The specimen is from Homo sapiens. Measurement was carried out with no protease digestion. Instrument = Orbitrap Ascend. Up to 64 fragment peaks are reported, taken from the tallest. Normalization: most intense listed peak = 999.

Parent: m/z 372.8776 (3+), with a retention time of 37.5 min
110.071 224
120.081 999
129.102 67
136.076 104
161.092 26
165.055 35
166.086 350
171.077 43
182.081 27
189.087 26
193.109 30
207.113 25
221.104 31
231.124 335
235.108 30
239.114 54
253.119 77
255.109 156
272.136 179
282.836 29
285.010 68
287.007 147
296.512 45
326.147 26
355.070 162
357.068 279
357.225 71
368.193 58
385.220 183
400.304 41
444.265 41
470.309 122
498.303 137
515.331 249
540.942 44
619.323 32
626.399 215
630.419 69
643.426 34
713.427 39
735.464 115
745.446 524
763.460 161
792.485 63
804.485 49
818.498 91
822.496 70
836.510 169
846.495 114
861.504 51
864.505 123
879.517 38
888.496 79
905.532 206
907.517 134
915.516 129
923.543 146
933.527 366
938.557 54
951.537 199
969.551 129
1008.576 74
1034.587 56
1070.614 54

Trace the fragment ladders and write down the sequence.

The precursor at m/z 372.8776, charge 3+, has a neutral mass of 1115.611 Da.

y ladder as read from the C-terminus, with water plus a proton (19.018) as the base:
y1 166.086: +147.068 = F
y2 253.119: +87.033 = S
y(n) 619.323: +366.204 = a gap, not read here
The gap from the last y ion to the whole peptide (MH+) is 497.30, which corresponds to a gap, not read here

b series | from N-terminus | start H+ (1.007):
b2 272.136: +271.129 = perhaps D + R (order unknown)
b3 385.220: +113.084 = L/I
b4 498.303: +113.083 = L/I
b5 626.399: +128.096 = K
b6 763.460: +137.061 = H
b7 864.505: +101.045 = T
b8 951.537: +87.032 = S
What remains between the final b ion and the whole peptide (MH+, less water)? 147.07 = F

Putting the steps together: <271.129>LLKHTSF. This is not a full sequence. Read L as L or I.

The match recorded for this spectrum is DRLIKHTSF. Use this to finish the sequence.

271.129 = DR (calculated 271.128)
Peptide mass: 1115.609 Da (calculated).

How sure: almost certain
Annotated peaks: {"imm(H)": 110.071, "imm(F)": 120.081, "internal TS-CO": 161.092, "y1": 166.086, "internal TS-H2O": 171.077, "internal TS": 189.087, "internal HT-H2O": 221.104, "y2-H2O": 235.108, "internal HT": 239.114, "y2": 253.119, "b2-NH3": 255.109, "b2": 272.136, "internal HTS": 326.147, "a3": 357.225, "b3-NH3": 368.193, "b3": 385.220, "a4": 470.309, "b4": 498.303, "y5": 619.323, "b5": 626.399, "a6": 735.464, "b6-H2O": 745.446, "b6": 763.460, "a7": 836.510, "b7-H2O": 846.495, "b7": 864.505, "a8": 923.543, "b8-H2O": 933.527, "b8": 951.537}